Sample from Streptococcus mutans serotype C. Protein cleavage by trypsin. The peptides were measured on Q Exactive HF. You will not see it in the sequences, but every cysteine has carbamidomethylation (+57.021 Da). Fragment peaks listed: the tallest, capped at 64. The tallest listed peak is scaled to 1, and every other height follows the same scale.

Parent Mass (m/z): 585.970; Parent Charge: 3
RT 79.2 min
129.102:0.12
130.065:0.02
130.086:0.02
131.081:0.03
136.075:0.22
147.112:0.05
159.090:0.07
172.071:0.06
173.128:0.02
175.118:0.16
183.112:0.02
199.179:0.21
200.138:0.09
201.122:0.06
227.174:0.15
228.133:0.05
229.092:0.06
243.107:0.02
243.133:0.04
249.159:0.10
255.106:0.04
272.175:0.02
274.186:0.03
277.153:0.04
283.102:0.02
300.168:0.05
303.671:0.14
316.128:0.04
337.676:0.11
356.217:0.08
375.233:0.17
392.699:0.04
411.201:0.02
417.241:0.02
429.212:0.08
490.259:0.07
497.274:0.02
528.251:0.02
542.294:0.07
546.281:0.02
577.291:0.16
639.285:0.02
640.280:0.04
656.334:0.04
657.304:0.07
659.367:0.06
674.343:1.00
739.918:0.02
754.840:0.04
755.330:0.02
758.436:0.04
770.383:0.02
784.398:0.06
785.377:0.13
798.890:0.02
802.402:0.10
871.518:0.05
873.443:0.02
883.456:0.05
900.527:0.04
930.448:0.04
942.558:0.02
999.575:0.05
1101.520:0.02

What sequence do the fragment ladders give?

Converting the precursor at m/z 585.970 (3+) to neutral mass gives 1754.888 Da.

The y series goes from the C-terminus, and its starting value is water plus a proton (19.018):
y1 175.118: +156.100 = R
y2 274.186: +99.068 = V
y3 375.233: +101.047 = T
y4 490.259: +115.026 = D
y5 577.291: +87.032 = S
y6 674.343: +97.052 = P
y7 802.402: +128.059 = Q
y8 873.443: +71.041 = A
y ion 1101.520: +228.077 = possibly M + P, or N + N
Subtract the last y ion from the whole peptide (MH+): 654.38 = residues left unassigned

b ions in order from the N-terminus, measured from a proton (1.007):
b2 227.174: +226.167 = tentatively L/I + L/I
b3 356.217: +129.043 = E
b4 542.294: +186.077 = W
b ion 883.456: +341.162 = residues left unassigned

b 542.294 plus y 1101.520 differs from the neutral mass plus two protons by 113.09 = L/I

Together the steps give [gap 226.167]EWL[gap 228.077]AQPSDTVR, with each open stretch written as its mass. Mass does not tell L from I, so L stands for either.

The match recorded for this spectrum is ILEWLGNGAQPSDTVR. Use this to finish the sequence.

The gap of 226.167 is IL, calculated 226.168.
The gap of 228.077 is GNG, calculated 228.086.
Peptide mass: 1754.895 Da (calculated).

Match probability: 99%
Fragment matches: y6+ (674.343); a2+ (199.179); y3+ (375.233); y5+ (577.291); y1+ (175.118); b2+ (227.174); y7-NH3+ (785.377); y6++ (337.676); y7+ (802.402); int(LEW) (429.212); b3+ (356.217); b4+ (542.294); immonium W (159.090); y4+ (490.259); int(GNG) (229.092); int(GN) (172.071); int(TV) (201.122); y7-H2O+ (784.398); b8+ (883.456); int(WL) (300.168); int(LE) (243.133); y7-H2O++ (392.699); int(EW) (316.128); y6-H2O+ (656.334); y2+ (274.186); int(TV-CO) (173.128); int(TV-H2O) (183.112); y8+ (873.443); int(NGA) (243.107); int(WL-CO) (272.175); y11+ (1101.520); int(LEW-H2O) (411.201)